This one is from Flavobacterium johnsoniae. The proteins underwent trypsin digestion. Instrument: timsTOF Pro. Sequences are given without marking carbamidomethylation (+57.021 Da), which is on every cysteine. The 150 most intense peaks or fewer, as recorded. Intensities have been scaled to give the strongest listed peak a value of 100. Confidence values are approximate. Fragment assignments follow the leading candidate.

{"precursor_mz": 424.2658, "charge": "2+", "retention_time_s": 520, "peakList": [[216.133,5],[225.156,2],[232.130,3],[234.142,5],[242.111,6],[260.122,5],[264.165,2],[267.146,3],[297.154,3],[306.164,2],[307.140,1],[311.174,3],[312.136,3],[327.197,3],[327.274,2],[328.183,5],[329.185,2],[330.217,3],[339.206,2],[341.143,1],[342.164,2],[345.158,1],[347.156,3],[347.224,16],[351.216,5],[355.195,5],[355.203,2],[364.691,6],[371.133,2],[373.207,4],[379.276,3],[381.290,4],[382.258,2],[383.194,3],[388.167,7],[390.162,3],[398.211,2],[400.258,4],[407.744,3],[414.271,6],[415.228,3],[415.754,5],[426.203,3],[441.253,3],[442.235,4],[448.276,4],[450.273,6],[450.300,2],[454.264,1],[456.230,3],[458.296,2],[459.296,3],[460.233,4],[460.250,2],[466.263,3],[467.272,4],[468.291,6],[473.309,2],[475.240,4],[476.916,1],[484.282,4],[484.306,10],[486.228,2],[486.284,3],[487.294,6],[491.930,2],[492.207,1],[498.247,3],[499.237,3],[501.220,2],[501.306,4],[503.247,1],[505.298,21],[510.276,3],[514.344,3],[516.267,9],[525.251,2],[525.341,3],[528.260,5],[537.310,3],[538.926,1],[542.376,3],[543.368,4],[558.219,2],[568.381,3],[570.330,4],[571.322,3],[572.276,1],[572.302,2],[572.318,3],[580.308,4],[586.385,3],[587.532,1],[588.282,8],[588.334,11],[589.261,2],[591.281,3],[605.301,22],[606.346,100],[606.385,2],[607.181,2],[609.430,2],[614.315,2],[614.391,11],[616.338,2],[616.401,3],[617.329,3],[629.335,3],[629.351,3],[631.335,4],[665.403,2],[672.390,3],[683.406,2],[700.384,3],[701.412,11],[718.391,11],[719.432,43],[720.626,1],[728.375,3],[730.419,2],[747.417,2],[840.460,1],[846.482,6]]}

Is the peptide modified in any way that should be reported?
No.

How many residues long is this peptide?
Number of residues: 8.

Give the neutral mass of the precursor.
It comes to 846.517 Da, via (m/z − 1.00728) × 2.

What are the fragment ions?
234.142 = y2 +SK, 347.224 = y3 +I, 448.276 = y4 +T, 505.298 = y5 +G, 606.346 = y6 +T, 719.432 = y7 +L, 400.258 = b4, 501.306 = b5 +T, 614.391 = b6 +I, 701.412 = b7 +S, 351.216 = b7²⁺, 216.133 = y2-H2O, 487.294 = y5-H2O, 588.334 = y6-H2O, 225.156 = b2-NH3, 484.282 = b5-NH3, 683.406 = b7-H2O, 473.309 = a5, 415.754 = precursor-NH3²⁺, 373.207 = internal LTGT

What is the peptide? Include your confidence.
KLTGTISK (0.99)

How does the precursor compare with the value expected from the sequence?
Calc. m/z 424.2660, error -0.5 ppm.